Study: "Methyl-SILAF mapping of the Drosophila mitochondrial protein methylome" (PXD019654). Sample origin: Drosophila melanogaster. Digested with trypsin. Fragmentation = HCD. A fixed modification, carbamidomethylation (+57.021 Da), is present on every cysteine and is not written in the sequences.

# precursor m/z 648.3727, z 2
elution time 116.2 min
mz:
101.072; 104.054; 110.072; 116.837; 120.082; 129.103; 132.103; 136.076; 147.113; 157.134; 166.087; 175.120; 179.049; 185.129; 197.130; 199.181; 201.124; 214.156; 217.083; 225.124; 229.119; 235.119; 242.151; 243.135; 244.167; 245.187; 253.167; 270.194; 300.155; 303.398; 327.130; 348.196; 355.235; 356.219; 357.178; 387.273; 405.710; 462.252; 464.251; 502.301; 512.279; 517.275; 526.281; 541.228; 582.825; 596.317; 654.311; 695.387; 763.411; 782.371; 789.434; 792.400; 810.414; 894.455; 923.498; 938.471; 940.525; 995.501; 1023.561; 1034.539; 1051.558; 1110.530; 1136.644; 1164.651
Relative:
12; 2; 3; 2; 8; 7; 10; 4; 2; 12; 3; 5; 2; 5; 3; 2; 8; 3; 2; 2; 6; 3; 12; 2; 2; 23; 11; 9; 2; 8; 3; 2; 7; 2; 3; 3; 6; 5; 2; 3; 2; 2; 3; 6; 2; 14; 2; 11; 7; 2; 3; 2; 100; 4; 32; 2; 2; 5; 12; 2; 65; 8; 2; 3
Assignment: LRPNDVDIQLL [high]
Calculated monoisotopic mass: 1294.7245 Da
Share of listed intensity explained: 75%
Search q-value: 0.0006
Residues the ladder does not order: L1-R2, P3-D5
Matched peaks: 132.103 y(1), 245.187 y(2), 270.194 b(2), 596.317 b(5), 695.387 b(6), 348.196 b(6)(2+), 810.414 b(7), 405.710 b(7)(2+), 923.498 b(8), 462.252 b(8)(2+), 1051.558 b(9), 526.281 b(9)(2+), 1164.651 b(10), 582.825 b(10)(2+), 355.235 y(3)-18, 356.219 y(3)-17, 253.167 b(2)-17, 792.400 b(7)-18, 1034.539 b(9)-17, 517.275 b(9)-18(2+), 1023.561 a(9), 1136.644 a(10), 201.124 DI-28 internal, 214.156 IQ-28 internal, 229.119 DI internal, 242.151 IQ internal, 327.130 PND internal, 357.178 DIQ internal, 541.228 PNDVD internal, 654.311 PNDVDI internal, 101.072 Imm-Q